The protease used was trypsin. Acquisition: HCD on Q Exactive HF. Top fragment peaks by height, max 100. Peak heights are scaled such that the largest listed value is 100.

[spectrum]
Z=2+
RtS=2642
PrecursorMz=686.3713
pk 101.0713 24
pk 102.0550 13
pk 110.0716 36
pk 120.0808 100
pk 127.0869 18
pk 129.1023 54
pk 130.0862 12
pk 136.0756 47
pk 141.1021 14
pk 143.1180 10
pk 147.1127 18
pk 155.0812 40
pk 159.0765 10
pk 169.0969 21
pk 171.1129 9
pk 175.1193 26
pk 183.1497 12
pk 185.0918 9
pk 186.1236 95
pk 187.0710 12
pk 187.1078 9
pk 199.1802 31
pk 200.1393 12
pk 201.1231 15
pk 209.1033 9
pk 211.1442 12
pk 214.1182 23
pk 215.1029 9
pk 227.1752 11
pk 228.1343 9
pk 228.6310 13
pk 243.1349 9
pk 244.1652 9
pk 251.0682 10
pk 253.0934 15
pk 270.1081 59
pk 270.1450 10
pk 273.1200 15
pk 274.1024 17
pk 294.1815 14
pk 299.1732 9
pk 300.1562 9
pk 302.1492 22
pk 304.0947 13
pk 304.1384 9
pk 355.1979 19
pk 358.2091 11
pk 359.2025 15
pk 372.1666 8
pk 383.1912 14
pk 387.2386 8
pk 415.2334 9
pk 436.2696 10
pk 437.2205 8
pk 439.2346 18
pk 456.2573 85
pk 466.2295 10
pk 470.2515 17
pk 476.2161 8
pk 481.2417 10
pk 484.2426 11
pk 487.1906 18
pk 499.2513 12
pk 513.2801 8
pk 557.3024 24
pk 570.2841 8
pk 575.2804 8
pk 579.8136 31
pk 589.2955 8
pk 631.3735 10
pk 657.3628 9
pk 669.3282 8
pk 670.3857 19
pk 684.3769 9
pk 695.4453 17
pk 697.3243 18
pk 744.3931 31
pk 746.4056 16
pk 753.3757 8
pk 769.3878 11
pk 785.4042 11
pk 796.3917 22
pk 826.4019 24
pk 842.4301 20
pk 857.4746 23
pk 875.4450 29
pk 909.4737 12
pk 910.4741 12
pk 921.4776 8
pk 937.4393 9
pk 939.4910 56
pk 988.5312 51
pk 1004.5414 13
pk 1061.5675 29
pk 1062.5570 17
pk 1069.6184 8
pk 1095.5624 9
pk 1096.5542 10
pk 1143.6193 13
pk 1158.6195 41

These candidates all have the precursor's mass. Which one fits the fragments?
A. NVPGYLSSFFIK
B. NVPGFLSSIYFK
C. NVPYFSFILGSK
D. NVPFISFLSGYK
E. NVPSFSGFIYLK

(B)
Matched b and y fragment ions: 6 for A, 10 for B, 5 for C, 6 for D and 5 for E.

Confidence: firm, 99%
Interpreted peaks: 120.0808 imm. F; 129.1023 y1-H2O; 130.0862 y1-NH3; 136.0756 imm. Y; 147.1127 y1; 186.1236 a2; 214.1182 b2; 294.1815 y2; 302.1492 internal PGF; 415.2334 internal PGFL; 439.2346 y3-H2O; 579.8136 y10 2+; 589.2955 internal PGFLSS; 657.3628 y5; 744.3931 y6; 857.4746 y7; 1004.5414 y8; 1061.5675 y9; 1158.6195 y10